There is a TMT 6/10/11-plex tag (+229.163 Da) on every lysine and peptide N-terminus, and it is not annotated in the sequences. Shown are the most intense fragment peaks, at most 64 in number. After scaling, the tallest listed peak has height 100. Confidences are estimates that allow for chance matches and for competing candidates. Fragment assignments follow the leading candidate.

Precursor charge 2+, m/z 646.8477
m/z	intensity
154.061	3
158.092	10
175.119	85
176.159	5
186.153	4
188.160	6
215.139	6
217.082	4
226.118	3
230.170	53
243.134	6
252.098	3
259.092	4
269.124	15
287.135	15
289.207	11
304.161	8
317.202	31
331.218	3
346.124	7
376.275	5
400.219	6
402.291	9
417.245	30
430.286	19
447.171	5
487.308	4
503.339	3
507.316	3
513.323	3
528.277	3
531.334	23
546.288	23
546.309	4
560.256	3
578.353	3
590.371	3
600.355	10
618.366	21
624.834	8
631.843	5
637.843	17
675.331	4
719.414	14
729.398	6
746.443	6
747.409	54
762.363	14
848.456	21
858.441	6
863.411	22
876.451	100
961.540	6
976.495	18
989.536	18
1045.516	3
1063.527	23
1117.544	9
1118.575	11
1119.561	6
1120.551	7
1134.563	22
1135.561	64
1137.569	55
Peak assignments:
- 158.09: y1-NH3
- 175.12: y1
- 215.14: int(LT)
- 217.08: int(SE)
- 230.17: cleaved tag
- 243.13: int(EI)
- 259.09: int(EE)
- 287.14: y2-NH3
- 289.21: a1
- 304.16: y2
- 317.20: b1
- 346.12: int(SEE)
- 400.22: y3-NH3
- 402.29: a2
- 417.25: y3
- 430.29: b2
- 447.17: int(TSEE)
- 503.34: a3
- 513.32: b3-H2O
- 528.28: y4-H2O
- 531.33: b3
- 546.29: y4
- 590.37: a4
- 600.36: b4-H2O
- 618.37: b4
- 637.84: precursor-H2O++
- 675.33: y5
- 719.41: a5
- 729.40: b5-H2O
- 747.41: b5
- 762.36: y6
- 848.46: a6
- 858.44: b6-H2O
- 863.41: y7
- 876.45: b6
- 976.50: y8
- 989.54: b7
- 1118.58: b8
Putative IDs:
1. SLTSEEIER | 0.99
Modified residues: only the fixed ones | Intensity explained: 72% | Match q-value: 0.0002 | Species: Drosophila melanogaster | Stretches of unproven order: none
Another precursor seems to contribute: TTNPAAMK, charge 2, m/z 646.38; its peaks: y1 376.28, y2 507.32, b3 546.31, y3 578.35, y5 746.44, y7 961.54

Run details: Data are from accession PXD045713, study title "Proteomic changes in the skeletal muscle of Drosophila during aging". The analysed material came from Drosophila melanogaster. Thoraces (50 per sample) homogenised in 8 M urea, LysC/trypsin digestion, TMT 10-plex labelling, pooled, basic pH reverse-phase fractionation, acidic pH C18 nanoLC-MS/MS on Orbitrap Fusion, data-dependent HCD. Recorded for this sample: run type: fraction series; strain: w1118; material: thorax (skeletal muscle), male; mixed conditions: age 1 week and 8 weeks; fraction: 1. The sample was digested using trypsin. Acquisition details: instrument Orbitrap Fusion, fragmentation HCD.